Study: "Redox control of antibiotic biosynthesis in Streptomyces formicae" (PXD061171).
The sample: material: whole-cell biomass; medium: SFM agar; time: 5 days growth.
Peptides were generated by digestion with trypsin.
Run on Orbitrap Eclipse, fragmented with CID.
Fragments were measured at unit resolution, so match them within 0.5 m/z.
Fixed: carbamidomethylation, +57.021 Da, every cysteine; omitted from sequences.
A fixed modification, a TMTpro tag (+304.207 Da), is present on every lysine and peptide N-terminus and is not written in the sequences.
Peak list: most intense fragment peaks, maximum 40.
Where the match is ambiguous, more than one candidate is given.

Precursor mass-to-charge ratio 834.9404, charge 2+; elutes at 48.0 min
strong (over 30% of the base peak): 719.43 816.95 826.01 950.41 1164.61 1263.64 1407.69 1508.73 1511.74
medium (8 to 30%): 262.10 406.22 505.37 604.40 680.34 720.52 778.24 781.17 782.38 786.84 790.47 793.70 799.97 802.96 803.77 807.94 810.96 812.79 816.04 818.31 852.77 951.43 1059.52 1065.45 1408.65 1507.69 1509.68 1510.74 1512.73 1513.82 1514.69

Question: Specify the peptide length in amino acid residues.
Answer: 13 residues long.

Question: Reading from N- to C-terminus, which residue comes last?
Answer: Arginine, written R.

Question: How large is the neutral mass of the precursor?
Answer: First m/z − 1.00728, then × 2: 1667.866 Da.

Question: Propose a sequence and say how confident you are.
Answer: TVVDATSVQSDSR
Confidence in the match: confident

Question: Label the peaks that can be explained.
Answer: y2 at 262.10, b1 at 406.22, b2 at 505.37, b3 at 604.40, b4 at 719.43, b4 M+1 at 720.52, y7 at 778.24, b5 at 790.47, p-H2O(2+) at 826.01, y9 at 950.41, y9 M+1 at 951.43, b8-H2O at 1059.52, y10 at 1065.45, y11 at 1164.61, y12 at 1263.64, b11 at 1407.69, b11 M+1 at 1408.65

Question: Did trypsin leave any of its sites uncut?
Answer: It has none.

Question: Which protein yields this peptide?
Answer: Serine/threonine protein phosphatase (KY5_6116, A0A291QI31), residues 90 to 102.

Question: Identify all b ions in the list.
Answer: b1, b2, b3, b4, b5 and b11.